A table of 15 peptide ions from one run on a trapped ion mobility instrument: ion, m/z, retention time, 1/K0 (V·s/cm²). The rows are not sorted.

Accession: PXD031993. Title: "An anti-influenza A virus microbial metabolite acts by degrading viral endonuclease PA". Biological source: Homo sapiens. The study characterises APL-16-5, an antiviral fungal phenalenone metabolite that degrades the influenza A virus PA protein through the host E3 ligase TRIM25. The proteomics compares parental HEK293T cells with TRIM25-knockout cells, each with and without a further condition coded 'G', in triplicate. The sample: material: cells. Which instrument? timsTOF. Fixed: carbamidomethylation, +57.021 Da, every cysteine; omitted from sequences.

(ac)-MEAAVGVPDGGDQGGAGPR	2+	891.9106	45.8	1.141
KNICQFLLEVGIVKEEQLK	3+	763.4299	69.7	1.029
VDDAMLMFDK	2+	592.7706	53.2	0.908
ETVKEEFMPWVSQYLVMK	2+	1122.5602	80.7	1.269
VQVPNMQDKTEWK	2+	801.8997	30.9	1.062
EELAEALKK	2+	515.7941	17.0	0.874
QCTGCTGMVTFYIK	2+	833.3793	53.5	1.085
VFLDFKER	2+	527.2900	43.6	0.889
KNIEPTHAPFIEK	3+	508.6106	21.4	0.905
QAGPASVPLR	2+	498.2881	21.6	0.847
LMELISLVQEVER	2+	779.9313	65.0	1.049
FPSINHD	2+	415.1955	23.5	0.777
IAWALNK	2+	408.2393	35.8	0.762
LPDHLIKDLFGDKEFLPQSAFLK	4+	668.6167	78.5	0.912
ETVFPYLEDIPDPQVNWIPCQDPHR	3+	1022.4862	75.9	1.057